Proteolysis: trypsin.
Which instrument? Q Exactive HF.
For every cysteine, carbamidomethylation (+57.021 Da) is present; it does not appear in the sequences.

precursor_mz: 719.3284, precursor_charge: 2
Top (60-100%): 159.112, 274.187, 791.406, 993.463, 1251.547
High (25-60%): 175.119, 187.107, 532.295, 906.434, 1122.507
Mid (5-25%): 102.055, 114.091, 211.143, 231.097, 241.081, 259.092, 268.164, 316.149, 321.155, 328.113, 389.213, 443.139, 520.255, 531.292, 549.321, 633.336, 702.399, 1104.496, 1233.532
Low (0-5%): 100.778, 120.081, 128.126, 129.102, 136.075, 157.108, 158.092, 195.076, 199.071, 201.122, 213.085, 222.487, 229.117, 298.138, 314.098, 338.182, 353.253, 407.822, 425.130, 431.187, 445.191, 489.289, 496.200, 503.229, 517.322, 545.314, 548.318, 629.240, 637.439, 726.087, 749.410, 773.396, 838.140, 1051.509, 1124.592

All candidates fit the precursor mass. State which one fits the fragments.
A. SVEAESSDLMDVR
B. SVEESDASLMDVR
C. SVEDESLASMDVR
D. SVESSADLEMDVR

B, peptide SVEESDASLMDVR. Matched b and y ions stand at 9 for A, 13 for B, 9 for C and 8 for D.

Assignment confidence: 0.99
Peak assignments: 175.119 -> y1, 274.187 -> y2, 389.213 -> y3, 520.255 -> y4, 633.336 -> y5, 791.406 -> y7, 906.434 -> y8, 993.463 -> y9, 1122.507 -> y10, 1251.547 -> y11, 187.107 -> b2, 316.149 -> b3, 445.191 -> b4, 157.108 -> y1-H2O, 158.092 -> y1-NH3, 503.229 -> y4-NH3, 773.396 -> y7-H2O, 1104.496 -> y10-H2O, 1233.532 -> y11-H2O, 298.138 -> b3-H2O, 629.240 -> b6-H2O, 159.112 -> a2, 201.122 -> internal SL, 229.117 -> internal VE, 231.097 -> internal EE-CO, 241.081 -> internal EE-H2O, 259.092 -> internal EE, 102.055 -> immonium E